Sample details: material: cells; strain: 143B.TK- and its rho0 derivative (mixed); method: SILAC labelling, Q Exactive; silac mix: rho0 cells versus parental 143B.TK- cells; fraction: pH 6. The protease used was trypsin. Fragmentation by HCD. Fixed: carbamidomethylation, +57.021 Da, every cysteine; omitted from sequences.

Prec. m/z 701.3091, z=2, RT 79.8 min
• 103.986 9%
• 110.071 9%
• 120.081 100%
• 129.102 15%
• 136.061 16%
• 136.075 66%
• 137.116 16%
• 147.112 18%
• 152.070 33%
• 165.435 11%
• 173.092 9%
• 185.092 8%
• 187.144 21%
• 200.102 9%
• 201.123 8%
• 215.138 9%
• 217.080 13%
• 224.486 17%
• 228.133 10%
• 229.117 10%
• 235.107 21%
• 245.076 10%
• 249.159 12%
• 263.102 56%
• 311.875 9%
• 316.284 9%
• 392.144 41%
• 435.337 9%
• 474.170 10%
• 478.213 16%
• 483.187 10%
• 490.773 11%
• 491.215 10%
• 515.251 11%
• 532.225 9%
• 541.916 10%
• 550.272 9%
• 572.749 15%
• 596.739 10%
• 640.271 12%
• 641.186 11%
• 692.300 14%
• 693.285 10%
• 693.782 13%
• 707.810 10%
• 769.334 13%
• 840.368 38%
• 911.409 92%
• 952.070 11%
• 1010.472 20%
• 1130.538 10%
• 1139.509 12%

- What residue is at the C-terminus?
  Lysine (K)

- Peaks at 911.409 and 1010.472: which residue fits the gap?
  A difference of 99.063 is observed; it matches valine (V), residue mass 99.068.

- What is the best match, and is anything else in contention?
  FN(deam)EVAAQYSEDK
How sure: confident
Other contenders: n/a

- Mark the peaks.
  imm F = 120.08, y(1)-H2O = 129.10, imm Y = 136.08, y(1) = 147.11, int AQ = 200.10, int EV-CO = 201.12, int SE = 217.08, int EV = 229.12, a(2) = 235.11, int N(deam)E = 245.08, b(2) = 263.10, b(3) = 392.14, y(4) = 478.21, b(4) = 491.22, precursor-H2O 2+ = 692.30, y(6) = 769.33, y(7) = 840.37, y(8) = 911.41, y(9) = 1010.47, y(10) = 1139.51

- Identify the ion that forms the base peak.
  That peak, m/z 120.081, is imm F: the immonium ion of phenylalanine.

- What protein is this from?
  Peptidyl-prolyl cis-trans isomerase NIMA-interacting 4 (PIN4, Q9Y237), residues 64 to 75.

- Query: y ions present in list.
  y1, y4, y6, y7, y8, y9 and y10.